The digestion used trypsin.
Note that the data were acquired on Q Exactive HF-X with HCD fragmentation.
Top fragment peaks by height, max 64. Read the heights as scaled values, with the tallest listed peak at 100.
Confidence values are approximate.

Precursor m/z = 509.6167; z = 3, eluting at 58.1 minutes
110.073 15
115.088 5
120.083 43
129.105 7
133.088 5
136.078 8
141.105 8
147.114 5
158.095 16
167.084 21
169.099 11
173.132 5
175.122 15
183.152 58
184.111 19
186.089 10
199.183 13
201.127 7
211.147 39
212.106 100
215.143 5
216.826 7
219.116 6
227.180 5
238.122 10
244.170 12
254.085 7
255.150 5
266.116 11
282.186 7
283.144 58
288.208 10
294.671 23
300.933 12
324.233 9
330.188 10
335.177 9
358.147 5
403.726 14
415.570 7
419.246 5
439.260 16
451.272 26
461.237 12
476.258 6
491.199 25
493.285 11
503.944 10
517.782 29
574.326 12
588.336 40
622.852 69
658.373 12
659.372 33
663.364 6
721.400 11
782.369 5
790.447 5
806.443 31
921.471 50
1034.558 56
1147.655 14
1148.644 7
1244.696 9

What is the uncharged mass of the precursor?
1525.828 Da [(m/z − 1.00728) × 3].

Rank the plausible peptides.
PNAPILDFAHYLR
Assignment confidence: very high, 99%

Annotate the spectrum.
imm H at 110.073; imm F at 120.083; imm Y at 136.078; internal AP-CO at 141.105; y1-NH3 at 158.095; internal AP at 169.099; y1 at 175.122; internal PI-CO at 183.152; a2 at 184.111; internal NA at 186.089; internal IL-CO at 199.183; internal PI at 211.147; b2 at 212.106; internal FA at 219.116; internal IL at 227.180; a3 at 255.150; b3-NH3 at 266.116; internal API at 282.186; b3 at 283.144; y2 at 288.208; y4++ at 294.671; internal PIL at 324.233; y5++ at 330.188; y6++ at 403.726; y10+++ at 415.570; internal PILD at 439.260; y3 at 451.272; y7++ at 461.237; b5-NH3 at 476.258; b5 at 493.285; parent-NH3+++ at 503.944; y8++ at 517.782; y9++ at 574.326; y4 at 588.336; y10++ at 622.852; y11++ at 658.373; y5 at 659.372; b7 at 721.400; y6 at 806.443; y7 at 921.471; y8 at 1034.558; y10 at 1244.696